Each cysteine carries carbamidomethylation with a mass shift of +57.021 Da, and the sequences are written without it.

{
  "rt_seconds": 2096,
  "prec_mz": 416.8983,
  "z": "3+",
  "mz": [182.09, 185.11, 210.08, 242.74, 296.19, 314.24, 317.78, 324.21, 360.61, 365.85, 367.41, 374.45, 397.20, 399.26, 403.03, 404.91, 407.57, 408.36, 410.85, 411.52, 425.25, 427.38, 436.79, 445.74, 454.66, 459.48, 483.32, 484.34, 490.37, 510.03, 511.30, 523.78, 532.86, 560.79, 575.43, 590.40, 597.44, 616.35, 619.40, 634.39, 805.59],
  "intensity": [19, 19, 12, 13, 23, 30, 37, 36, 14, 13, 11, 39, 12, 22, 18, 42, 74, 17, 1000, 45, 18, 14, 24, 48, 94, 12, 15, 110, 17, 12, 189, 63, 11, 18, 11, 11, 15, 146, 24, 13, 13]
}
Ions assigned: y2 +ER[+10.0083] (314.24); y4 +GL (484.34); y7 2+ +R[+10.0083]EE (454.66); y8 2+ +I (511.30); y2-H2O (296.19); y7-H2O 2+ (445.74); b3-NH3 (324.21); b5-NH3 (619.40); b9-H2O 2+ (523.78); precursor-H2O 3+ (410.85)
ID: QVIR[+10.0083]EEGLER[+10.0083] - almost certain
Monoisotopic mass: 1247.6737 Da
Mass error: -0.5 ppm
Bonds covered: 4 of 9
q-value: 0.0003
From protein: GMP synthase [glutamine-hydrolyzing] (guaA, A6QE71)
Location: 421-430
Observed mass: 1247.673 Da
Order not shown by the fragments: Q1-V2, R4-E6, G7-L8, E9-R10

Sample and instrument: The sample material stems from Staphylococcus aureus subsp. aureus str. Newman. Protease: trypsin. Fragmentation = CID. The fragment scans are low resolution (about ±0.5 m/z).